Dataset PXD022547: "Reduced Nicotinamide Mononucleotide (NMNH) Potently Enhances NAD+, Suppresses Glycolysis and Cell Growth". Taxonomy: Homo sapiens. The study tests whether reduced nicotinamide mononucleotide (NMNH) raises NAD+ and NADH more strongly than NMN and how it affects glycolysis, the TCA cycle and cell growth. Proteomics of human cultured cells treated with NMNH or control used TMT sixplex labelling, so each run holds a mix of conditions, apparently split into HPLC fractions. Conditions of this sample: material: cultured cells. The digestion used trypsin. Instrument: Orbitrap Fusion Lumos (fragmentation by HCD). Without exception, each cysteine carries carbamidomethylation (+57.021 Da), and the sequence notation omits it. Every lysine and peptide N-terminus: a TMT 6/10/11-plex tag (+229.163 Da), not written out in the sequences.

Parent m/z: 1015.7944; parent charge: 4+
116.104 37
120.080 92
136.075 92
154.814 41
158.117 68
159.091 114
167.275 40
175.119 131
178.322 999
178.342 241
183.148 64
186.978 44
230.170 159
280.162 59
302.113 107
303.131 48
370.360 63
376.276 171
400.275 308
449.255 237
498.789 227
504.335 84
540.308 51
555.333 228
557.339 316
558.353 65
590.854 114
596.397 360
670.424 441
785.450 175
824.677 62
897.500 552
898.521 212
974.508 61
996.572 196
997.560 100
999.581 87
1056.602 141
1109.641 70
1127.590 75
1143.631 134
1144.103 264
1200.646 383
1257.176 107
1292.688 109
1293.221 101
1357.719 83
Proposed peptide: AVPVWDVLASGYVSGAAREELLAEFGSGTLDLPALTR (highly likely, 90%)
Modified residues: only the fixed ones
Molecular formula: C181[13C]4H292N45[15N]O56
Calculated monoisotopic mass: 4059.1520 Da
Cleavages seen: 17 of 36
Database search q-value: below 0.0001
From protein: Epiplakin (EPPK1, P58107)
Location: 4670-4706
Neutral mass: 4059.148 Da
Ion assignments: 175.119 (y1), 557.339 (y5), 670.424 (y6), 785.450 (y7), 898.521 (y8), 999.581 (y9), 1056.602 (y10), 1143.631 (y11), 1200.646 (y12), 400.275 (b2), 596.397 (b4), 897.500 (b6), 996.572 (b7), 1109.641 (b8), 1144.103 (b20²⁺), 1257.176 (b22²⁺), 1292.688 (b23²⁺), 540.308 (y5-NH3), 302.113 (int(WD)), 303.131 (int(GSGT)), 120.080 (immonium F), 136.075 (immonium Y), 159.091 (immonium W), 230.170 (whole tag)